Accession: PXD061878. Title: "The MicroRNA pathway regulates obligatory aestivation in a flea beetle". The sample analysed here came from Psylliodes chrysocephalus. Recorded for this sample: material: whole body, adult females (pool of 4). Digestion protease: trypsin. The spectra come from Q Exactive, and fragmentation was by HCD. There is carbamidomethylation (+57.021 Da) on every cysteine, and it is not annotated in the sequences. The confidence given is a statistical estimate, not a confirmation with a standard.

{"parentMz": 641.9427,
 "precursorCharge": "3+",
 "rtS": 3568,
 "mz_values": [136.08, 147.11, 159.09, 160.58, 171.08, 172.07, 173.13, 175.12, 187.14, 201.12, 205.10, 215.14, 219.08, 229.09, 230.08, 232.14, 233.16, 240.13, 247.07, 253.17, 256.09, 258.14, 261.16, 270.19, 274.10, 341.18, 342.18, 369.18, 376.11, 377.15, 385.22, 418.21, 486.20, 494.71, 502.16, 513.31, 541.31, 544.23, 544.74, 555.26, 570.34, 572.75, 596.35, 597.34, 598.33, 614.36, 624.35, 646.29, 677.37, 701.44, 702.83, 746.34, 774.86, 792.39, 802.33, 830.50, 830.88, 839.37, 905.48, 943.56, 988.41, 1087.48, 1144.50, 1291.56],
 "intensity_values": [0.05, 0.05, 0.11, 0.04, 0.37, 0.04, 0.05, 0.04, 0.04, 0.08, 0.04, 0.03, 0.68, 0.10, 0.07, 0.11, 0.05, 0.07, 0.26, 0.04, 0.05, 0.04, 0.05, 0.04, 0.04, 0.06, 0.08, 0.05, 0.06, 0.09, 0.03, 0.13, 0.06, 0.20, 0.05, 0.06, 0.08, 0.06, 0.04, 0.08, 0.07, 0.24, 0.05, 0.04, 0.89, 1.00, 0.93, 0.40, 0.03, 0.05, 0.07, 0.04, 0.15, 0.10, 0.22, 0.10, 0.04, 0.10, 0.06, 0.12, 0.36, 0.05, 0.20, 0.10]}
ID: DMEGSIFGVWCSHGEGR
Estimated confidence: confident, 99%
Mods: only the fixed ones
Matched intensity: 46%
Protein's organism: Psylliodes chrysocephalus
Precursor neutral mass: 1922.806 Da
Residues whose order the peaks leave open: D1-M2, C11-S12, G14-E15
Ion assignments: 175.12 y1 | 232.14 y2 | 418.21 y4 | 555.26 y5 | 802.33 y7 | 988.41 y8 | 494.71 y8++ | 1087.48 y9 | 1144.50 y10 | 572.75 y10++ | 1291.56 y11 | 646.29 y11++ | 702.83 y12++ | 746.34 y13++ | 774.86 y14++ | 839.37 y15++ | 247.07 b2 | 376.11 b3 | 486.20 y8-NH3++ | 502.16 b5-H2O | 219.08 a2 | 173.13 int(SI-CO) | 201.12 int(SI) | 205.10 int(FG) | 233.16 int(IF-CO) | 240.13 int(GSI-H2O) | 256.09 int(EGS-H2O) | 258.14 int(GSI) | 261.16 int(IF) | 274.10 int(EGS) | 159.09 imm W